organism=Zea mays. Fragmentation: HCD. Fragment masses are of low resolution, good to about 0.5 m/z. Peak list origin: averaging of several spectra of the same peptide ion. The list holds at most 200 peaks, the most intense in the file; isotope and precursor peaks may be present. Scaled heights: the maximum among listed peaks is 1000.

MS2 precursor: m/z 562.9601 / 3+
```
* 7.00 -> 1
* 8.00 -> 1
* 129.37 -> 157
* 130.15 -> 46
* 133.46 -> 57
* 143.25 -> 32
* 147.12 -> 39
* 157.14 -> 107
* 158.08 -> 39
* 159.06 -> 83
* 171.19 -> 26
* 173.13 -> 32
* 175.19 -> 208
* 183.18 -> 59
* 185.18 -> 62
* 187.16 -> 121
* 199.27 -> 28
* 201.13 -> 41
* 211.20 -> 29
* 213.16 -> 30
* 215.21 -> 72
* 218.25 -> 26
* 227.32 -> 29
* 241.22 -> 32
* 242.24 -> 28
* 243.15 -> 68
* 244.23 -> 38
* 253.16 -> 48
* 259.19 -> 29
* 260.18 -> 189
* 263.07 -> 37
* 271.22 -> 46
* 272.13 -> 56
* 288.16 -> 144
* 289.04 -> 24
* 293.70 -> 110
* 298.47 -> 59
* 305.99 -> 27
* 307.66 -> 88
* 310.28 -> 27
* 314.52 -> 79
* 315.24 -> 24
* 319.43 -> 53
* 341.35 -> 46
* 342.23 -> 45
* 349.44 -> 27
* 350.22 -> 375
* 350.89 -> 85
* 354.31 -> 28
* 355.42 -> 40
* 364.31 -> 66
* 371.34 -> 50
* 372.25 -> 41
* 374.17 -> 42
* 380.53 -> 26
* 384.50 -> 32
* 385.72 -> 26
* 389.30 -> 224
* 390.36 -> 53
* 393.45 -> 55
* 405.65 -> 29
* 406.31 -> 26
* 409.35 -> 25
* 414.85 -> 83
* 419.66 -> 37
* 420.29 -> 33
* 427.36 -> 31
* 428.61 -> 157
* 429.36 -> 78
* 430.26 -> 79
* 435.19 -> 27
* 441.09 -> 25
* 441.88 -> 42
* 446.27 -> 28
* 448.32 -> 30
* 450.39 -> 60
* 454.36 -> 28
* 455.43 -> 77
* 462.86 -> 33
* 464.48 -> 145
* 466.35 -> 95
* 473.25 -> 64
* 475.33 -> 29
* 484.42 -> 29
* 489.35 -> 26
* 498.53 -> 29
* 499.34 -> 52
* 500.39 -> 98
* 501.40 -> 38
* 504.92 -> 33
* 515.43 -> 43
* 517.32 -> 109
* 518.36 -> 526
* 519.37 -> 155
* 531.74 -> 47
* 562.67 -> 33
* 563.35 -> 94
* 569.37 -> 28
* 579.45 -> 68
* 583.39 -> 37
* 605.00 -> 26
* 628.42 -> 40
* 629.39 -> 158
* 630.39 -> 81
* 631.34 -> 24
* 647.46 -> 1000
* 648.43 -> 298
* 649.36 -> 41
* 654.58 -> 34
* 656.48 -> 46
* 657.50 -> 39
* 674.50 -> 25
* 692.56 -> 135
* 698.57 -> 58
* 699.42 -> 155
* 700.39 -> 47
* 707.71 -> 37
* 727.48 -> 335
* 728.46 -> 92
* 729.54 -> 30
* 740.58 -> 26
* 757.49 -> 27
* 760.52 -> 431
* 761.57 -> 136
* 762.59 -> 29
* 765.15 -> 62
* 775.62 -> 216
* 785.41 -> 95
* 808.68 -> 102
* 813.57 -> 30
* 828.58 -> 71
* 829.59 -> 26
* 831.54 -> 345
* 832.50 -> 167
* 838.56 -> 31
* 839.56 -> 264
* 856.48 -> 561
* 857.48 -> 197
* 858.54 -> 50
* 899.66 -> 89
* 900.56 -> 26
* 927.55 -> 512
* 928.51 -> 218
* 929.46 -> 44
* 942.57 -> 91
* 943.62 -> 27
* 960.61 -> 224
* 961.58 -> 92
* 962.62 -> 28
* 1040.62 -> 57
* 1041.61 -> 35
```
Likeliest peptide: ASDRSPLEALEETIR (near certain, 99%)
Mods: none | Elemental formula: C70H119N21O27 | Matched intensity: 53% | Backbone bonds with an ion: 13 of 14
Fragment assignments:
| m/z | ion |
|---|---|
| 647.46 | y(5)+ |
| 856.48 | b(8)+ |
| 518.36 | y(4)+ |
| 927.55 | b(9)+ |
| 760.52 | y(6)+ |
| 831.54 | y(7)+ |
| 727.48 | b(7)+ |
| 648.43 | y(5)+ iso1 |
| 389.30 | y(3)+ |
| 960.61 | y(8)+ |
| 928.51 | b(9)+ iso1 |
| 175.19 | y(1)+ |
| 857.48 | b(8)+ iso1 |
| 832.50 | y(7)+ iso1 |
| 629.39 | y(11)++ or y(5)-H2O+ |
| 519.37 | y(4)+ iso1 |
| 464.48 | b(9)++ |
| 288.16 | y(2)+ |
| 761.57 | y(6)+ iso1 |
| 517.32 | b(5)+ |
| 157.14 | y(1)-H2O+ |
| 808.68 | y(14)++ |
| 500.39 | y(4)-H2O+ |
| 961.58 | y(8)+ iso1 |
| 728.46 | b(7)+ iso1 |
| 942.57 | y(8)-H2O+ |
| 307.66 | b(6)++ |
| 159.06 | b(2)+ |
| 430.26 | b(4)+ |
| 1040.62 | b(10)+ |
| 390.36 | y(3)+ iso1 |
| 499.34 | b(5)-H2O+ |
| 371.34 | y(3)-H2O+ |
| 1041.61 | b(10)+ iso1 |
| 943.62 | y(8)-H2O+ iso1 |